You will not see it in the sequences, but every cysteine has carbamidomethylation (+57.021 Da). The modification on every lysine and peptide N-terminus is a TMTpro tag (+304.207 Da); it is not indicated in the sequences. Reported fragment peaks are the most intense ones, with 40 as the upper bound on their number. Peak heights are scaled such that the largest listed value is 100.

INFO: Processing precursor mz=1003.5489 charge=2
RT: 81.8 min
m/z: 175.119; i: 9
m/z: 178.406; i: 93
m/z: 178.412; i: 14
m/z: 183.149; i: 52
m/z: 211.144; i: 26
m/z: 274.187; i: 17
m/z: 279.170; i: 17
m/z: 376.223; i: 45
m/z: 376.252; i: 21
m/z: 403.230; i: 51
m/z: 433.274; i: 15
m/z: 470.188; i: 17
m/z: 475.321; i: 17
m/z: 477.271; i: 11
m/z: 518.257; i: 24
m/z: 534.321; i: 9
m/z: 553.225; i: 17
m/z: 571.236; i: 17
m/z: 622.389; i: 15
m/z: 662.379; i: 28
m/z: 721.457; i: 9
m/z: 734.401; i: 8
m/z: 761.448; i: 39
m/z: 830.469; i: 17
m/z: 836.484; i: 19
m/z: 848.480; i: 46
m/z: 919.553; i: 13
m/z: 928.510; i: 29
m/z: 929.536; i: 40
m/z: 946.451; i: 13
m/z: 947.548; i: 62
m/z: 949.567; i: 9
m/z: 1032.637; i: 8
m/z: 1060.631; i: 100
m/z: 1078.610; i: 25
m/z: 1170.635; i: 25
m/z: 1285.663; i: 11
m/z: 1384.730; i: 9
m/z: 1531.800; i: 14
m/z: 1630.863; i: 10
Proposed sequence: QTQVSVLPEGGETPLF [90%]
Mods: only the fixed ones
Formula: C84[13C]7H145N19[15N]2O29
Mass error: +7.0 ppm
Matched intensity: 57%
Termini: one end was not made by the enzyme
Annotation:
183.149: internal LP-CO
211.144: internal LP
279.170: y2
376.223: y3
433.274: b1
470.188: internal PEGGE
477.271: y4
534.321: b2
571.236: internal PEGGET
662.379: b3
761.448: b4
830.469: b5-H2O
848.480: b5
919.553: a6
929.536: b6-H2O
946.451: y9
947.548: b6
1032.637: a7
1060.631: b7
1630.863: b13

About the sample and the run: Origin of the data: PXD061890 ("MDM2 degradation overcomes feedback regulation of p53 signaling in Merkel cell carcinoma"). The sample originates from Homo sapiens. The digestion used trypsin. Instrument: Orbitrap Fusion Lumos (fragmentation by HCD).